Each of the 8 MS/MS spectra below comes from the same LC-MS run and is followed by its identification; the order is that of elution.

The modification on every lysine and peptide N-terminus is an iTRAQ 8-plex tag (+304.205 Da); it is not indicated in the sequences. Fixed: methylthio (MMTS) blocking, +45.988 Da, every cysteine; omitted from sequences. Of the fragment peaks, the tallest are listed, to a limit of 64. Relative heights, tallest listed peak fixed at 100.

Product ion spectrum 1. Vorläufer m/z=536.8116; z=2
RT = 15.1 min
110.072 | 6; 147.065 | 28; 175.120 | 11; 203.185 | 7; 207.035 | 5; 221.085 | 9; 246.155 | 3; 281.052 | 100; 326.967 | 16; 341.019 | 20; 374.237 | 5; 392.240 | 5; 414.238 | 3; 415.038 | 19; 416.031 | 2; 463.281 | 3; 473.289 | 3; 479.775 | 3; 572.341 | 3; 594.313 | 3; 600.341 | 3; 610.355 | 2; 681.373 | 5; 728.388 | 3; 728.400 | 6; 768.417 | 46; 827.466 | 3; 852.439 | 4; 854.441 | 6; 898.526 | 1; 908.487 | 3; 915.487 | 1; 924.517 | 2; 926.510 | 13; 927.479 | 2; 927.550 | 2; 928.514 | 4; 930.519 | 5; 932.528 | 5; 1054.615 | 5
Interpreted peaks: 110.072 = Imm-H; 175.120 = y1; 246.155 = y2; 392.240 = b1; 414.238 = b5^2; 463.281 = b2; 473.289 = y4; 572.341 = a3; 600.341 = b3; 681.373 = y6; 728.400 = b4; 827.466 = b5
Sequence: SAHQVAR, probability 0.90
Modifications: only the fixed ones
Chemical formula: C38[13C]7H77N16[15N]O13
Calculated monoisotopic mass: 1071.6092 Da
Measured neutral mass: 1071.609 Da

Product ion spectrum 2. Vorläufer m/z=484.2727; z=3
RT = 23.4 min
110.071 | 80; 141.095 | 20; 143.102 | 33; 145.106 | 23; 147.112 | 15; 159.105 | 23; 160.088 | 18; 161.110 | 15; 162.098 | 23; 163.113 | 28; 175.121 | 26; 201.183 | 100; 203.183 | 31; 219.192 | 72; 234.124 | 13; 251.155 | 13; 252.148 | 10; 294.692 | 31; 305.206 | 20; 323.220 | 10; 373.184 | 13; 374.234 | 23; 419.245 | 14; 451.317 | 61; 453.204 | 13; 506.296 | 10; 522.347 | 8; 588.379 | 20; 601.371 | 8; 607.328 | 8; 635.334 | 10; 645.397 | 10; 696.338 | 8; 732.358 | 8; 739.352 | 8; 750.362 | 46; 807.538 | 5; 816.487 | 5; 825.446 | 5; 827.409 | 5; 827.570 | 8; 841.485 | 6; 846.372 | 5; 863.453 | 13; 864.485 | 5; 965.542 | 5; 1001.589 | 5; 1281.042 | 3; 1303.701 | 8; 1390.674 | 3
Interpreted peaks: 110.071 = Imm-H; 294.692 = y2^2; 451.317 = y1; 506.296 = b2; 588.379 = y2; 607.328 = a3; 635.334 = b3; 732.358 = b4-H2O; 750.362 = b4; 816.487 = y4; 863.453 = b5
Sequence: SNEDLHK, probability 0.98
Modifications: only the fixed ones
Chemical formula: C48[13C]14H103N17[15N]2O20
Calculated monoisotopic mass: 1449.8037 Da
Measured neutral mass: 1449.796 Da

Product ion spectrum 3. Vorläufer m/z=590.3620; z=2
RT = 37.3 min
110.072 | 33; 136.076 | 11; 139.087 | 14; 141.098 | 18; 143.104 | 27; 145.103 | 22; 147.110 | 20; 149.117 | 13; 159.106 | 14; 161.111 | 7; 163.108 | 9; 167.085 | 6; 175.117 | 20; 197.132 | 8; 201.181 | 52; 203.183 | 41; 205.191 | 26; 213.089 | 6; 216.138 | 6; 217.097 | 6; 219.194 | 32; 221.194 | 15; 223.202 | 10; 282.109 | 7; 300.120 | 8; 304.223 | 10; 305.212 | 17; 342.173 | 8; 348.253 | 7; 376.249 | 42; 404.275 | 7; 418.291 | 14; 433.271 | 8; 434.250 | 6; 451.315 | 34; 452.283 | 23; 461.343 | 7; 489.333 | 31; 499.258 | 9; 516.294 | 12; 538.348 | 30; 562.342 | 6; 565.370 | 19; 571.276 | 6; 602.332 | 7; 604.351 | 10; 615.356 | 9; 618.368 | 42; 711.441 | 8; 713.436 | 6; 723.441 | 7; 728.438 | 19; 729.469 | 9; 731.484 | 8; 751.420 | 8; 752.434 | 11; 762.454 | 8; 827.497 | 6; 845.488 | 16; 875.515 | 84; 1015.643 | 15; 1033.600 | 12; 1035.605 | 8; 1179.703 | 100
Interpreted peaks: 175.117 = y1; 305.212 = tag ion; 452.283 = b1; 499.258 = y4-NH3; 516.294 = y4; 565.370 = b2; 615.356 = y5; 728.438 = y6
Sequence: FIVNQVR, probability 0.90
Modifications: only the fixed ones
Chemical formula: C47[13C]7H90N15[15N]O13
Calculated monoisotopic mass: 1178.7078 Da
Measured neutral mass: 1178.709 Da

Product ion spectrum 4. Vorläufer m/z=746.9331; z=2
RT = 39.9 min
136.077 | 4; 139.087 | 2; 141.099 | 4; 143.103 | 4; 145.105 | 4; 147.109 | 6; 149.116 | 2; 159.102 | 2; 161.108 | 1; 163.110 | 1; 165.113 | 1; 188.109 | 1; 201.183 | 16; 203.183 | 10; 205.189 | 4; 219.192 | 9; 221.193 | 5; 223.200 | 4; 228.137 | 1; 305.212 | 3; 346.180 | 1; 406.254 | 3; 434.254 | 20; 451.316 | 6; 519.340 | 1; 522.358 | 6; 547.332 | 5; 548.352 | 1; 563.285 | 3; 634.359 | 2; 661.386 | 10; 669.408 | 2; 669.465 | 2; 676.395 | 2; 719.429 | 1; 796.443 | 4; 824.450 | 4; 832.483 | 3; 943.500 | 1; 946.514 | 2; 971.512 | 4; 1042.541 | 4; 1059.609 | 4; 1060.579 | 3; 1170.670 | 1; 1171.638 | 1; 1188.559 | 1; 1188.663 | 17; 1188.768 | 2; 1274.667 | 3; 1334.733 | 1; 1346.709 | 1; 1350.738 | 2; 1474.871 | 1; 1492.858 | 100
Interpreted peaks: 136.077 = Imm-Y; 305.212 = tag ion; 406.254 = a1; 434.254 = b1; 451.316 = y1; 519.340 = a2; 522.358 = y2; 547.332 = b2; 661.386 = b3; 796.443 = a4; 824.450 = b4; 832.483 = y4; 946.514 = y5; 971.512 = b5; 1042.541 = b6; 1059.609 = y6; 1492.858 = precursor
Sequence: ELNYFAK, probability 0.99
Modifications: only the fixed ones
Chemical formula: C56[13C]14H109N15[15N]2O18
Calculated monoisotopic mass: 1491.8547 Da
Measured neutral mass: 1491.852 Da

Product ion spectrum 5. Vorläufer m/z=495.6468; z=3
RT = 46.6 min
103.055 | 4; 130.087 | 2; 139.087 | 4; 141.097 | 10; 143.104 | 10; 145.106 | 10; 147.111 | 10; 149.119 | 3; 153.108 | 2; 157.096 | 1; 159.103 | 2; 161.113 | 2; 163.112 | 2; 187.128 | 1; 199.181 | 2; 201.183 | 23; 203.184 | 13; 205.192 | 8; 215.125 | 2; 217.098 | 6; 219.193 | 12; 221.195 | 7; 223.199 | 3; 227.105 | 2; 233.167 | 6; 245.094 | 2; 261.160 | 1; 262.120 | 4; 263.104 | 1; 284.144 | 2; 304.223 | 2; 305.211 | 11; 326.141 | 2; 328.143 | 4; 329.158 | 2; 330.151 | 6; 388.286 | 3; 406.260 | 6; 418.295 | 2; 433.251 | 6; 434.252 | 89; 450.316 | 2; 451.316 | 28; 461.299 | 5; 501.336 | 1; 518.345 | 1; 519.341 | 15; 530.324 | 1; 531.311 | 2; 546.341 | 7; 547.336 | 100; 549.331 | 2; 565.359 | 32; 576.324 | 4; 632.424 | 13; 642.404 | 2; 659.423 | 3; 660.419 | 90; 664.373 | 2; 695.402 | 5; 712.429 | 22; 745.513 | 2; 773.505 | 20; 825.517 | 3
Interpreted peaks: 261.160 = internal-IF; 305.211 = tag ion; 406.260 = a1; 434.252 = b1; 451.316 = y1; 519.341 = a2; 547.336 = b2; 565.359 = y2; 632.424 = a3; 642.404 = b3-H2O; 660.419 = b3; 695.402 = y3-NH3; 712.429 = y3; 745.513 = a4; 773.505 = b4; 825.517 = y4
Sequence: ELLIFNK, probability 0.99
Modifications: only the fixed ones
Chemical formula: C56[13C]14H117N15[15N]2O17
Calculated monoisotopic mass: 1483.9224 Da
Measured neutral mass: 1483.919 Da

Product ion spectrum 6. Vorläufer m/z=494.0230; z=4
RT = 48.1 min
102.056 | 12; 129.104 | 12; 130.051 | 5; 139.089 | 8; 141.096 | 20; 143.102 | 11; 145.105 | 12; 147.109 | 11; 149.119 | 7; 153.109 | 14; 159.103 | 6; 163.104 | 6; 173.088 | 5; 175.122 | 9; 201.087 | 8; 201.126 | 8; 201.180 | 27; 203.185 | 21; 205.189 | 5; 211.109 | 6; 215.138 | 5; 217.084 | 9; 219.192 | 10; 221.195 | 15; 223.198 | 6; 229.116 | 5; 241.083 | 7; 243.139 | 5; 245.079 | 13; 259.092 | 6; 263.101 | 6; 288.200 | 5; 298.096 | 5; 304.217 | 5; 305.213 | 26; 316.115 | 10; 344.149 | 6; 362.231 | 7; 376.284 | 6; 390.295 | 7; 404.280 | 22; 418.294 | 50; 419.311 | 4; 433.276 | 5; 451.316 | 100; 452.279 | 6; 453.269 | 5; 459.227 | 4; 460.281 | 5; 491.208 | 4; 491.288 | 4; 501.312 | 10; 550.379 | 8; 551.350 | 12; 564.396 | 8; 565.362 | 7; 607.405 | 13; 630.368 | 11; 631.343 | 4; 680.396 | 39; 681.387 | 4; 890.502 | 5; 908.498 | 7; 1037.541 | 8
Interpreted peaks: 102.056 = Imm-E; 305.213 = tag ion; 316.115 = internal-DEA; 418.294 = b1; 451.316 = y1; 491.208 = internal-FDID; 550.379 = y2; 565.362 = b2; 607.405 = y3; 908.498 = b5; 1037.541 = b6
Sequence: IFDIDEAEEGVK, probability 0.99
Modifications: only the fixed ones
Chemical formula: C74[13C]14H141N19[15N]2O29
Calculated monoisotopic mass: 1972.0614 Da
Measured neutral mass: 1972.063 Da

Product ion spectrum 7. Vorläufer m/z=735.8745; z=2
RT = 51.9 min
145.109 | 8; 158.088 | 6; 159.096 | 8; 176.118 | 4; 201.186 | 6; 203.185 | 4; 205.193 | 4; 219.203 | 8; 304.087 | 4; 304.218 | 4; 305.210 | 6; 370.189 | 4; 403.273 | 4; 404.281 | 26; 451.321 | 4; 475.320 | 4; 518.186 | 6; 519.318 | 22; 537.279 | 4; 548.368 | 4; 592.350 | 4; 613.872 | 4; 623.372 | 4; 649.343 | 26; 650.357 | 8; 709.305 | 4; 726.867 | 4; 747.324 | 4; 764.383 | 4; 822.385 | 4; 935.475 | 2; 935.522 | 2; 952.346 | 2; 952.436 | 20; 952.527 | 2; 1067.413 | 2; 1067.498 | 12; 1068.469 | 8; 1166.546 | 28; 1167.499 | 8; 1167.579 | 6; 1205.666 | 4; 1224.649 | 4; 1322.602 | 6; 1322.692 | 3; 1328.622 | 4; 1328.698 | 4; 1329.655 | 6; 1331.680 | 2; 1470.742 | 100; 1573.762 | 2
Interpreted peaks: 305.210 = tag ion; 404.281 = b1; 519.318 = b2; 649.343 = y5; 726.867 = precursor-H2O^2; 764.383 = y6; 822.385 = b5; 935.475 = b6; 952.436 = y8; 1470.742 = precursor
Sequence: VDGMDILCVR, probability 0.98
Modifications: only the fixed ones
Chemical formula: C54[13C]7H107N16[15N]O18S3
Calculated monoisotopic mass: 1469.7347 Da
Measured neutral mass: 1469.734 Da

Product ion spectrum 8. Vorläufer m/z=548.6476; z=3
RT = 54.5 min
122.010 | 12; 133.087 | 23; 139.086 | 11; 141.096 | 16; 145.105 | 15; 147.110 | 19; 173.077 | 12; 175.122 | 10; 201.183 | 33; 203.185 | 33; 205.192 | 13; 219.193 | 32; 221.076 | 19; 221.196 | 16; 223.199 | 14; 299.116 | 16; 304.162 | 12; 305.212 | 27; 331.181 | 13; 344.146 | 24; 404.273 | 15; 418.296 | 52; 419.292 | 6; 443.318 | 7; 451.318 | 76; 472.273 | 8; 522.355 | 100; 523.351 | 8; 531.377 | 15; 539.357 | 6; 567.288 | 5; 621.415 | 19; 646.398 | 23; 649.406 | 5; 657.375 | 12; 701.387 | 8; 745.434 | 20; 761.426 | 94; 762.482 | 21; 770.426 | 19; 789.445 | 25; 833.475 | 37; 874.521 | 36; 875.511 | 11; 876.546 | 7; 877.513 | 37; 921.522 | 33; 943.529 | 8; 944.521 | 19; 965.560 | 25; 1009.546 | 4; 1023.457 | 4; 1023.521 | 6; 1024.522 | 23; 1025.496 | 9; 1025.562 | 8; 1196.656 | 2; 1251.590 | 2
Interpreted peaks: 305.212 = tag ion; 344.146 = internal-LDD; 418.296 = b1; 451.318 = y1; 522.355 = y2; 531.377 = b2; 621.415 = y3; 646.398 = b3; 761.426 = b4; 770.426 = y4; 874.521 = b5; 1023.521 = b6
Sequence: ILDDICVAK, probability 0.99
Modifications: only the fixed ones
Chemical formula: C58[13C]14H126N16[15N]2O20S2
Calculated monoisotopic mass: 1642.9248 Da
Measured neutral mass: 1642.921 Da

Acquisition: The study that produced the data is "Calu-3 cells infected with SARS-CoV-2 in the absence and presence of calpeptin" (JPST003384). The sample material stems from Homo sapiens. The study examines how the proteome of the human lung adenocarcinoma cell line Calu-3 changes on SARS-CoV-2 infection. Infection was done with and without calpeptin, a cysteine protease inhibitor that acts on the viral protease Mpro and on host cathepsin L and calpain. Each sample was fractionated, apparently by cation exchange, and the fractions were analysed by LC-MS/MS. For digestion, trypsin was used. The data come from TripleTOF 5600.